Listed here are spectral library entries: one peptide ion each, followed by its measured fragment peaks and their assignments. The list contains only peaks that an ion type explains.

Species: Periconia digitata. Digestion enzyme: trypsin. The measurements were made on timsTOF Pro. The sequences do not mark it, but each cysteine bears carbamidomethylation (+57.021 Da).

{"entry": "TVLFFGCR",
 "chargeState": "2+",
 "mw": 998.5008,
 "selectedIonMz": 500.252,
 "ms2": [[375.139, 0.083, "y3-NH3+"], [392.175, 0.083, "y3+"], [512.193, 0.041, "internal FFGC"], [539.235, 0.288, "y4+"], [669.277, 0.075, "y5-NH3+"], [686.302, 0.574, "y5+"], [799.387, 1.000, "y6+"], [898.462, 0.038, "y7+"]]}
Confidence: 99%